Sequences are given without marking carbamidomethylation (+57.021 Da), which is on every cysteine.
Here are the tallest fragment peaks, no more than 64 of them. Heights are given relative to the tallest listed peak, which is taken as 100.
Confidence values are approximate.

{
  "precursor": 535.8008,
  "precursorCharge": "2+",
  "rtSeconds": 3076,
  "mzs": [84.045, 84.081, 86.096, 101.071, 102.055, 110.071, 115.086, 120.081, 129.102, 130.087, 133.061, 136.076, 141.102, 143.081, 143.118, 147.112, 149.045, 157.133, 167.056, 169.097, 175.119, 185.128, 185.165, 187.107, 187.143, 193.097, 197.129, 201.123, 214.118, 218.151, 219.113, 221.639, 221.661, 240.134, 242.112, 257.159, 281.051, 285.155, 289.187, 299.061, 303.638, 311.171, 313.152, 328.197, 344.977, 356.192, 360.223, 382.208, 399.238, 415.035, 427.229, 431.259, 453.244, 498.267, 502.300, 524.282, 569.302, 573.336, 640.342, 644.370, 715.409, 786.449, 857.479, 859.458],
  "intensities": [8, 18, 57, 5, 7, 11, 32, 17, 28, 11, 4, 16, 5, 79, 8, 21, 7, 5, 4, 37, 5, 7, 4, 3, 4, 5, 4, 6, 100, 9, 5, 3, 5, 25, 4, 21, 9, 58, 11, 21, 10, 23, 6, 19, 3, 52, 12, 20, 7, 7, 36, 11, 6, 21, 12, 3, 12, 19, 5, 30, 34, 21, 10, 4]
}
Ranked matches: unidentified

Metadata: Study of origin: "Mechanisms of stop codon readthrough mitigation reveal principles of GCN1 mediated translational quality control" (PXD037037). Species in the dataset: Caenorhabditis elegans and Homo sapiens. Enzyme used for proteolysis: trypsin. Which instrument and fragmentation? Q Exactive HF and HCD.